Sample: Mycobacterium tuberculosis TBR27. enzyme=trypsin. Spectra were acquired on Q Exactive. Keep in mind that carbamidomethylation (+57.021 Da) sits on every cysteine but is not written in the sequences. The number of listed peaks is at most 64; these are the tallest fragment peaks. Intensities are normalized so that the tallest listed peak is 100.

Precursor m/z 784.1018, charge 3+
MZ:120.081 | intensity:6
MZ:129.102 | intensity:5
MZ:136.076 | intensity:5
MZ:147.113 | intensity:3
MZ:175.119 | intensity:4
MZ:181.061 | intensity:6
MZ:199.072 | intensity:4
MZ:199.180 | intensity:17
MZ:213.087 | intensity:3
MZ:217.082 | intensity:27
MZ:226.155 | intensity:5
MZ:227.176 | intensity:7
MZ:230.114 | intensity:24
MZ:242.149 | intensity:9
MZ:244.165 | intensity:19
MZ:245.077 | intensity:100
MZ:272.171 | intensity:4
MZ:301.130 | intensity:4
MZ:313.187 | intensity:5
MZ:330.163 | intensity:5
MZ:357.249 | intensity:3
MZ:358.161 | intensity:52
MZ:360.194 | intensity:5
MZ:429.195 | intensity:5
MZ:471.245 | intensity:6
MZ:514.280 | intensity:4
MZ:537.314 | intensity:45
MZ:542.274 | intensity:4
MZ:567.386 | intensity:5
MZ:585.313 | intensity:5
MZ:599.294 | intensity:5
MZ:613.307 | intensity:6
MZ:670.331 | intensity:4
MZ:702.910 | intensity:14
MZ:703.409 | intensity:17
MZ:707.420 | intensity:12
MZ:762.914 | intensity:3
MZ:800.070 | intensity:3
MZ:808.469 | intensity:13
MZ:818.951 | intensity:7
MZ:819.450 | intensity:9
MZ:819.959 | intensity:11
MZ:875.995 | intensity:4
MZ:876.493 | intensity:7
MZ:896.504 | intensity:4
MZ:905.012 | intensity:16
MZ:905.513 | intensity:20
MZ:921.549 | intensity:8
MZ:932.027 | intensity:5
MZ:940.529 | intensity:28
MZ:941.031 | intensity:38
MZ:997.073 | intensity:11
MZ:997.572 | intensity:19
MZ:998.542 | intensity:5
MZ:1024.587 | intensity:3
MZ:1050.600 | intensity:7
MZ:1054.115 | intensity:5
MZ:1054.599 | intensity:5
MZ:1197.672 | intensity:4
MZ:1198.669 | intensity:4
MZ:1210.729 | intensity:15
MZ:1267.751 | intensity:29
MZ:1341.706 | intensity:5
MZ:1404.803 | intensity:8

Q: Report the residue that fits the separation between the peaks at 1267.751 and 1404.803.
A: Spacing 137.052 -> histidine (H), residue mass 137.059.

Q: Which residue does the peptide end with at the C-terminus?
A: Residue: lysine (K).

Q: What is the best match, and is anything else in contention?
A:
- DELIAGLAYHGPLNYRPLLPK (confidence 0.99)

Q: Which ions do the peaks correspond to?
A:
  129.10 y(1)-H2O
  136.08 imm Y
  147.11 y(1)
  199.18 internal LI-CO
  217.08 a(2)
  226.16 y(2)-H2O
  227.18 internal LI
  242.15 internal IAG
  244.17 y(2)
  245.08 b(2)
  301.13 internal YH
  313.19 internal AGLA
  330.16 a(3)
  357.25 y(3)
  358.16 b(3)
  471.25 b(4)
  567.39 y(5)
  702.91 y(12) 2+
  703.41 y(12) 2+ iso1
  819.96 y(14) 2+
  876.49 y(15) 2+
  896.50 y(16)-NH3 2+
  905.01 y(16) 2+
  905.51 y(16) 2+ iso1
  940.53 y(17) 2+
  941.03 y(17) 2+ iso1
  997.07 y(18) 2+
  997.57 y(18) 2+ iso1
  1210.73 y(10)
  1267.75 y(11)
  1404.80 y(12)

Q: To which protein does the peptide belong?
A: AB hydrolase-1 domain-containing protein (DKC2_0322, A0AAQ2U2I1), residues 322 to 342 (other genes whose proteins hold it: 8).

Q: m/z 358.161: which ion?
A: m/z 358.161 is labelled b(3), which refers to the first 3 residues (DEL), charge 1+.

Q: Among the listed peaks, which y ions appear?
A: y1, y2, y3, y5, y10, y11, y12, y14, y15, y16, y17 and y18.

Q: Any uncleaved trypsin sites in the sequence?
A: It has none.